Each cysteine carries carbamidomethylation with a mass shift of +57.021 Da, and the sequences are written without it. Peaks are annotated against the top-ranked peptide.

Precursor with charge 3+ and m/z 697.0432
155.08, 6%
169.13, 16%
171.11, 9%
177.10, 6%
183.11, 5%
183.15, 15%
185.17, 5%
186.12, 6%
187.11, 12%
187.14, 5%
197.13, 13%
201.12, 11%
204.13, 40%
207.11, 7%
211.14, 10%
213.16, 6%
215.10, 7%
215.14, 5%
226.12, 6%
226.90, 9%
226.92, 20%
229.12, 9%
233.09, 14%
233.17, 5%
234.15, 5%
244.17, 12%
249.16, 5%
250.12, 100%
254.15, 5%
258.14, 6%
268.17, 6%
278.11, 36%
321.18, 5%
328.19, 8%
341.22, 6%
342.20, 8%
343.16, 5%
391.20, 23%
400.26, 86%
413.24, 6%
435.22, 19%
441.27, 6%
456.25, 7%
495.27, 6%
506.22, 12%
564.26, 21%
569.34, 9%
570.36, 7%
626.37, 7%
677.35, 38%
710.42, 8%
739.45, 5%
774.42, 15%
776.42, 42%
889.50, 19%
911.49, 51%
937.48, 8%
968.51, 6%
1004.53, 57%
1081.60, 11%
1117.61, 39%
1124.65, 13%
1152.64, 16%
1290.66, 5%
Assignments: 204.13 y2 +GK, 400.26 y4 +PV, 570.36 y6 +GI, 569.34 b5, 626.37 b6 +G, 739.45 b7 +L, 911.49 b9 +GD, 1081.60 b11 +LG, 186.12 y2-H2O, 187.11 y2-NH3, 254.15 internal-PVG, 258.14 internal-LGS, 268.17 internal-GIP, 341.22 internal-LGLG, 343.16 internal-GLGD
Hits: {"GERILGLGDLGSYGMGIPVGK": "90%"}
Modifications: none
Theoretical neutral mass: 2088.1038 Da
Mass error: +1.9 ppm
Backbone bonds with an ion: 8 of 20
Precursor neutral mass: 2088.108 Da
Specificity: one end was not made by the enzyme
Order taken from the database: G1-L5, G8-D9, L10-G11, S12-M15, G16-I17, P18-V19, G20-K21

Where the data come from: Cleaved with trypsin. Instrument and fragmentation method: Orbitrap Exploris 480, HCD.